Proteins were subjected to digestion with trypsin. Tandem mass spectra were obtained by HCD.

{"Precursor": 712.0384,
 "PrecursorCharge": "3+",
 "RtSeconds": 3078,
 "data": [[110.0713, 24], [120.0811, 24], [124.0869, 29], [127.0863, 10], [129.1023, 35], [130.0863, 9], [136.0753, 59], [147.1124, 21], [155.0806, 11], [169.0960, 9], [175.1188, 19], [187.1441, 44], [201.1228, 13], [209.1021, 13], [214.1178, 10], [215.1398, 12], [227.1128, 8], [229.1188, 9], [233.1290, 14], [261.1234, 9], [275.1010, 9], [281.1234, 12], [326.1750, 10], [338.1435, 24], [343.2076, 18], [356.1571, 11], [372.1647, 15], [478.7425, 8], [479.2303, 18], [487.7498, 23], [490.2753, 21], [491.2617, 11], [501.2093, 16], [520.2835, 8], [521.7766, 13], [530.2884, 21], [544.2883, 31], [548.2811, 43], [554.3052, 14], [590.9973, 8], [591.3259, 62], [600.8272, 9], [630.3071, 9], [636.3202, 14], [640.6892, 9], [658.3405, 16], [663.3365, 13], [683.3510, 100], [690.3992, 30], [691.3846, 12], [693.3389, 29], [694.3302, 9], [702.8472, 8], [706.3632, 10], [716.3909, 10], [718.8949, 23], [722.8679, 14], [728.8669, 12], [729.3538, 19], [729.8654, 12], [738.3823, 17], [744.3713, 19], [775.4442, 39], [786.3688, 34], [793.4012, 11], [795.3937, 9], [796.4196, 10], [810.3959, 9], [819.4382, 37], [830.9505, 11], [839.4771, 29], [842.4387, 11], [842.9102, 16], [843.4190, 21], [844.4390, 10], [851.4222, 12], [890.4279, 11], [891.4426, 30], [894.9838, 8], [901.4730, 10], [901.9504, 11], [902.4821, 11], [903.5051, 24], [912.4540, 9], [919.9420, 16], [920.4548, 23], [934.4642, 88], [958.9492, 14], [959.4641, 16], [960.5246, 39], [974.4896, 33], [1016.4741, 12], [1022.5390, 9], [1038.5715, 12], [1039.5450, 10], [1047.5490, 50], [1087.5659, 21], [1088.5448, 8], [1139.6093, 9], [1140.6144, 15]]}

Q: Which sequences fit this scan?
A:
#1 KKGSISDGSNILDEVTFPAR (confidence 0.90)

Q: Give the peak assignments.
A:
m/z 175.1188: y1
m/z 343.2076: y3
m/z 490.2753: y4
m/z 591.3259: y5
m/z 690.3992: y6
m/z 819.4382: y7
m/z 934.4642: y8
m/z 1047.5490: y9
m/z 129.1023: b2²⁺
m/z 716.3909: b7
m/z 974.4896: b10
m/z 487.7498: b10²⁺
m/z 1087.5659: b11
m/z 544.2883: b11²⁺
m/z 600.8272: b12²⁺
m/z 658.3405: b13²⁺
m/z 722.8679: b14²⁺
m/z 901.9504: y17-H2O²⁺
m/z 842.4387: b9-H2O
m/z 843.4190: b9-NH3
m/z 478.7425: b10-H2O²⁺
m/z 479.2303: b10-NH3²⁺
m/z 706.3632: p-NH3³⁺
m/z 120.0811: imm(F)

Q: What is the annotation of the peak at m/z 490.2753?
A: The signal at m/z 490.2753 corresponds to y4, namely the last 4 residues (FPAR), charge 1+.

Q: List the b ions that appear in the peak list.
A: b2, b7, b10, b11, b12, b13 and b14.

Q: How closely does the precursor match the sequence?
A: Calculation gives m/z 712.0428, hence an error of -6.2 ppm.